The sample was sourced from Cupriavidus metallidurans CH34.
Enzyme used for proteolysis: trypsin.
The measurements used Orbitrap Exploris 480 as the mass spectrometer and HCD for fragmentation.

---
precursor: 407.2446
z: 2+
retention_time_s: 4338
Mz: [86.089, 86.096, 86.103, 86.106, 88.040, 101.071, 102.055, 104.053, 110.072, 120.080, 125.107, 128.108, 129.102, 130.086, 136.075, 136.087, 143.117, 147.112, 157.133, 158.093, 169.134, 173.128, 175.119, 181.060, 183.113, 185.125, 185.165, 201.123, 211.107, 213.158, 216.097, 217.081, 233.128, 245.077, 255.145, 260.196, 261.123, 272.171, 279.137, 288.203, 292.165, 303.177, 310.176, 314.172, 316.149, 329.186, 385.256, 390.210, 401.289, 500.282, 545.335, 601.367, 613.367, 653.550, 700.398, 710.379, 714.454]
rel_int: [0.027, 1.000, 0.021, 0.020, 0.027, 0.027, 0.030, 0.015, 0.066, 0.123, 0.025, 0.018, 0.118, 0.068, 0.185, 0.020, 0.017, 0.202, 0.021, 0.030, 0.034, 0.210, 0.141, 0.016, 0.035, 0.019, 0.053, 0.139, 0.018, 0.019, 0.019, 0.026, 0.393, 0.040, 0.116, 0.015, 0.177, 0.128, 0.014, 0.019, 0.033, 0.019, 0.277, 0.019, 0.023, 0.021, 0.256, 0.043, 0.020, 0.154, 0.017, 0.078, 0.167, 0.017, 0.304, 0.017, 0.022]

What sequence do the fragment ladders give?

The neutral mass is 812.475 Da for the 2+ precursor at m/z 407.2446.

The y ions, taken from the C-terminus, build up from water plus a proton (19.018):
y1 175.119: +156.101 = R
y2 272.171: +97.052 = P
y3 385.256: +113.085 = L/I
y4 500.282: +115.026 = D
y5 613.367: +113.085 = L/I
y6 700.398: +87.031 = S
Last y ion to whole peptide (MH+): 113.08 = L/I

This spectrum was matched to LSLDIPR, which has a computed mass of 812.476 Da. Note that the steps do not separate L from I.

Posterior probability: 0.99
Annotated peaks:
86.096 → L/I immonium
88.040 → D immonium
158.093 → y1-NH3
173.128 → a2
175.119 → y1
183.113 → b2-H2O
201.123 → b2
255.145 → y2-NH3
272.171 → y2
316.149 → SLD internal
385.256 → y3
500.282 → y4
613.367 → y5
700.398 → y6